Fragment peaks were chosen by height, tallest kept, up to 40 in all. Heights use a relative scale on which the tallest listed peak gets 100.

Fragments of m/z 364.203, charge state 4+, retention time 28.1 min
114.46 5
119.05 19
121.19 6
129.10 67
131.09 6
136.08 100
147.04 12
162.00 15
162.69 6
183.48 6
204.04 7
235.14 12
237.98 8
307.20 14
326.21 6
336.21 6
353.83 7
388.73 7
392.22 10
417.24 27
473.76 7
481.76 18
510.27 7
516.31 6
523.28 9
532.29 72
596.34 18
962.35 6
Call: YVKTEGYGKRPR, probability 99%
Chemical formula: C65H104N20O18; Calculated monoisotopic mass: 1452.7837 Da; Matched intensity: 57%; Cleavages seen: 6 of 11; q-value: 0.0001; Order not fixed by the main ion series: Y1-V2, G8-R12
Peaks accounted for: 136.08 -> imm Y, 235.14 -> a(2), 307.20 -> y(5)^2, 388.73 -> y(6)^2, 417.24 -> y(7)^2, 481.76 -> y(8)^2, 523.28 -> y(9)-H2O^2, 532.29 -> y(9)^2, 596.34 -> y(10)^2

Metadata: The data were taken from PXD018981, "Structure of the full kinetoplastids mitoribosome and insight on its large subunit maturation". Species listed for the study: Leishmania tarentolae and Trypanosoma cruzi cruzi. Protein digestion was performed with trypsin. The mass spectrometer was Q Exactive.